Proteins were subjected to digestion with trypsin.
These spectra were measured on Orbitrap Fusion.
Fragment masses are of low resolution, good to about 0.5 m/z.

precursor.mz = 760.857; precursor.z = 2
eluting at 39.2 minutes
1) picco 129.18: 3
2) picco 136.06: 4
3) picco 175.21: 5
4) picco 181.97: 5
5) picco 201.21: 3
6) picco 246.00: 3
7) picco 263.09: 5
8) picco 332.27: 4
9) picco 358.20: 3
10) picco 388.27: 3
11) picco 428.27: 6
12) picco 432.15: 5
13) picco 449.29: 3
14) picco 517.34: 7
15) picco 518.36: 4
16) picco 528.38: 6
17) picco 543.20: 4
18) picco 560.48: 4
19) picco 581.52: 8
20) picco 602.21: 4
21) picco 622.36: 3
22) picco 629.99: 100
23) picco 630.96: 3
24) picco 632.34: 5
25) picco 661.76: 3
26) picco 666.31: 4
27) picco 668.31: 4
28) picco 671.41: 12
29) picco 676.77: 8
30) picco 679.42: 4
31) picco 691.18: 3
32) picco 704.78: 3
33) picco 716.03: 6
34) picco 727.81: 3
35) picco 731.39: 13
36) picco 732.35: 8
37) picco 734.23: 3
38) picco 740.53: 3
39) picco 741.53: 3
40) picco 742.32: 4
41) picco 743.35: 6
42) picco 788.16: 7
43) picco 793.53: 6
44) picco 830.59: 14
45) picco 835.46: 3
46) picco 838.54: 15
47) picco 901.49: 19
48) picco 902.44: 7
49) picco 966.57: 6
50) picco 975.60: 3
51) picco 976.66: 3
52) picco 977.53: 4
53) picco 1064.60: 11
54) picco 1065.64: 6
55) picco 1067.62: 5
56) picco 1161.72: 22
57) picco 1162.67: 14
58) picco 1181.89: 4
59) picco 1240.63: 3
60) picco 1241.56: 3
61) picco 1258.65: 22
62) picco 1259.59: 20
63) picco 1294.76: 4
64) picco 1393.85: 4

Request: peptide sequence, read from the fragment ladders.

Converting the precursor at m/z 760.857 (2+) to neutral mass gives 1519.699 Da.

Take water plus a proton (19.018) as the start and read the y series from the C-terminus:
y1 175.21: +156.19 = R
y3 388.27: +213.06 = perhaps G + R, or N + V (order unknown)
y4 517.34: +129.07 = E
y5 632.34: +115.00 = D
y6 731.39: +99.05 = V
y7 830.59: +99.20 = V
y8 901.49: +70.90 = A
y9 1064.60: +163.11 = Y
y10 1161.72: +97.12 = P
y11 1258.65: +96.93 = P
From: last y ion; to: whole peptide (MH+); difference: 262.06 = perhaps D + F, or D + M(+15.99), or M + M, or V + Y (order unknown)

What the steps support is [262.06 Da]PPYAVVDE[213.06 Da]R; they leave the rest open.

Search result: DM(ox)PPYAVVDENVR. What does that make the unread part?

262.06 Da is DM(ox), whose residues add up to 262.062.
213.06 Da is NV, whose residues add up to 213.111.
Calculated mass 1519.698 Da; observed 1519.699 Da.

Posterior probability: 99%
Annotated peaks:
136.06  imm. Y
175.21  y1
263.09  b2
332.27  a3
388.27  y3
517.34  y4
581.52  y10^2
602.21  b5-18
629.99  y11^2
632.34  y5
731.39  y6
732.35  y6 iso1
830.59  y7
901.49  y8
902.44  y8 iso1
1064.60  y9
1065.64  y9 iso1
1161.72  y10
1162.67  y10 iso1
1240.63  y11-18
1258.65  y11
1259.59  y11 iso1